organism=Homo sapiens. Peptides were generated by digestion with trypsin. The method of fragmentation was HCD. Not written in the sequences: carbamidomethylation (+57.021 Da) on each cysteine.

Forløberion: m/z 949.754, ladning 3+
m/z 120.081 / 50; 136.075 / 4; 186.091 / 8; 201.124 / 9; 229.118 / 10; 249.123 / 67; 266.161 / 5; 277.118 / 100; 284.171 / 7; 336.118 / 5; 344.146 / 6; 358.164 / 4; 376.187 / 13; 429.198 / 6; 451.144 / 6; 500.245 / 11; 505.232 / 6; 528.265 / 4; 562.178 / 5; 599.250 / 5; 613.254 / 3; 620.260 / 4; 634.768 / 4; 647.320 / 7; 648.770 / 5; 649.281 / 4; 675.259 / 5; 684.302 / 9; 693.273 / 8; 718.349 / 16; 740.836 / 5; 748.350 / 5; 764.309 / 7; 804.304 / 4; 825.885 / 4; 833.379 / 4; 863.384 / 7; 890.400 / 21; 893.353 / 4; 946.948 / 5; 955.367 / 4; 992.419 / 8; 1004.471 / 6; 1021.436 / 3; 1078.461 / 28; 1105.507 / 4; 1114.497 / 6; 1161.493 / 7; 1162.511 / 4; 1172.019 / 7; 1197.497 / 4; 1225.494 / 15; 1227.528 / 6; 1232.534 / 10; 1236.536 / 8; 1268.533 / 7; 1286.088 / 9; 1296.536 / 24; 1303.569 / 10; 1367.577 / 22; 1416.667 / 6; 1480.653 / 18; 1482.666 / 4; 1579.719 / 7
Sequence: FEVEDGYDLEAVLAAM(+15.99)GMGDAFSEHK (prob. 99%)
Elemental formula: C124H183N29O44S2 | Calculated monoisotopic mass: 2846.2415 Da | Source protein: Serpin B13 (SERPINB13, Q9UIV8) | Protein positions: 288-313 | Organism: Homo sapiens | Observed mass: 2846.240 Da | Order taken from the database: F1-E2, G6-Y7, L9-E10, L13-A14, S23-E24, H25-K26
Fragment matches:
284.171,y2
500.245,y4
647.320,y5
718.349,y6
833.379,y7
890.400,y8
1021.436,y9
1078.461,y10
1225.494,y11
613.254,y11^2+
1296.536,y12
648.770,y12^2+
1480.653,y14
740.836,y14^2+
1579.719,y15
825.885,y16^2+
946.948,y18^2+
1004.471,y19^2+
1114.497,y21^2+
1172.019,y22^2+
1236.536,y23^2+
1286.088,y24^2+
277.118,b2
376.187,b3
505.232,b4
620.260,b5
955.367,b8
1197.497,b10
1268.533,b11
266.161,y2-H2O
1161.493,y11-CH4SO
1232.534,y12-CH4SO
1303.569,y13-CH4SO
1416.667,y14-CH4SO
1105.507,y21-H2O^2+
1227.528,y23-H2O^2+
249.123,a2
201.124,internal EV-CO
229.118,internal EV
336.118,internal DGY
344.146,internal VED
358.164,internal EVE
429.198,internal DLEA
451.144,internal DGYD
120.081,imm. F
136.075,imm. Y